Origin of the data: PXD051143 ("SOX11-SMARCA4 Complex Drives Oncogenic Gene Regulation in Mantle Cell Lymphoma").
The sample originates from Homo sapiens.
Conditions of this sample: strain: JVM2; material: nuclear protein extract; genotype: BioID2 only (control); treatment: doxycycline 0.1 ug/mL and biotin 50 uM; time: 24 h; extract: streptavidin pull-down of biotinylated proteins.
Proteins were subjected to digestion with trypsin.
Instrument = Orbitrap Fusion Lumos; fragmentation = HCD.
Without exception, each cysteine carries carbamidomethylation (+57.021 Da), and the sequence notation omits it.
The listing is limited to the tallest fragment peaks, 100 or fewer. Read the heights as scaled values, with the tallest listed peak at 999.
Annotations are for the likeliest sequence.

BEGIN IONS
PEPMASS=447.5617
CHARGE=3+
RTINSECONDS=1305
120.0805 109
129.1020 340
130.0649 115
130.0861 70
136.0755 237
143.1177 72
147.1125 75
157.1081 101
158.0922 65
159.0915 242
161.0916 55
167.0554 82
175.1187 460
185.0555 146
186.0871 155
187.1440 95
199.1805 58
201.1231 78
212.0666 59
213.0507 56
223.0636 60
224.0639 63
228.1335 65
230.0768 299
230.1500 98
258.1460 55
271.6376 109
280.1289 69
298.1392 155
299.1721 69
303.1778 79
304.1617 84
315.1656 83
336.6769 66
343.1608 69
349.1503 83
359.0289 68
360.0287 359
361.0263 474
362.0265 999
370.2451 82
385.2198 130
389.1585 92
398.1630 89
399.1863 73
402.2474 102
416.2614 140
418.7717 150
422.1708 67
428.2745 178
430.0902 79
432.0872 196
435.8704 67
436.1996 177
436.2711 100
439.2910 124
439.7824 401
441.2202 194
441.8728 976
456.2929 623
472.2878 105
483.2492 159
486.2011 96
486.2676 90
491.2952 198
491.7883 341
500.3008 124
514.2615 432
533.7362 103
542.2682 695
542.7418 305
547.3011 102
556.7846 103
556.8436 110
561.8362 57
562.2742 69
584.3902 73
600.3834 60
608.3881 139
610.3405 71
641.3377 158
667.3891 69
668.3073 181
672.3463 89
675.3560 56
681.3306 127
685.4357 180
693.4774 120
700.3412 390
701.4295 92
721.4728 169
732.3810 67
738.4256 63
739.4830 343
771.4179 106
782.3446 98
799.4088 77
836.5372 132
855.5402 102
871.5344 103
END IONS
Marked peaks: 542.27 (y4), 175.12 (y1), 514.26 (b4), 700.34 (b5), 159.09 (immonium W), 441.22 (y3), 641.34 (y5), 385.22 (b3), 271.64 (y4++), 771.42 (a6), 157.11 (y1-H2O), 486.27 (a4), 672.35 (a5), 304.16 (y2), 799.41 (b6), 158.09 (y1-NH3)
Rank 1: RLDEWVTHER (0.99)
Explained intensity: 21%
Backbone bonds with an ion: 7 of 9
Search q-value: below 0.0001
Observed mass: 1339.663 Da